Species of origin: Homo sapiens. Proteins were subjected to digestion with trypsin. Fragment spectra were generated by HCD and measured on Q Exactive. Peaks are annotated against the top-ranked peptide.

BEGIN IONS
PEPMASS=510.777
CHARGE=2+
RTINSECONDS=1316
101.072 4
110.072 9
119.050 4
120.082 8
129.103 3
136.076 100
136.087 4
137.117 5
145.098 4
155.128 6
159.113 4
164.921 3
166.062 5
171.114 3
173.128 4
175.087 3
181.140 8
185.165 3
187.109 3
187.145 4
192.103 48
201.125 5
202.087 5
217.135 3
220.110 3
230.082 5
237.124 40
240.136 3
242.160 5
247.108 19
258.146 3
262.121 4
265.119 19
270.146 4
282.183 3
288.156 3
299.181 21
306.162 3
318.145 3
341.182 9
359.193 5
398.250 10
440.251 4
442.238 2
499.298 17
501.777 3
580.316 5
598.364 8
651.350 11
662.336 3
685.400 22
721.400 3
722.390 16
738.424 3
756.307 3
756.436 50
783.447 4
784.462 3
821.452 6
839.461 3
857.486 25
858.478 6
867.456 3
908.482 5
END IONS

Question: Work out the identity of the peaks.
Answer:
ion	m/z
Imm-Y	136.076
y1-H2O	137.117
y1	155.128
int(SV-CO)	159.113
int(VT-CO)	173.128
int(SV)	187.109
int(VT)	201.125
a2	237.124
int(ASV-H2O)	240.136
y2	242.160
b2-H2O	247.108
int(ASV)	258.146
b2	265.119
int(SVT-H2O)	270.146
int(SVT)	288.156
y3	299.181
b3-H2O	318.145
int(TASV)	359.193
y4	398.250
y5	499.298
p-H2O²⁺	501.777
y6	598.364
y7	685.400
y8-H2O	738.424
y8	756.436
y9	857.486

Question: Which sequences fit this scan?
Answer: YTASVTVGSK[+8.0142]
Match confidence: secure, 99%
Other possibilities: none found

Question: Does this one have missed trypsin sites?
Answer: None present.

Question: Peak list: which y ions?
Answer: y1, y2, y3, y4, y5, y6, y7, y8 and y9.

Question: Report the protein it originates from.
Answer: Rho-related GTP-binding protein RhoF (RHOF, Q9HBH0), residues 56 to 65.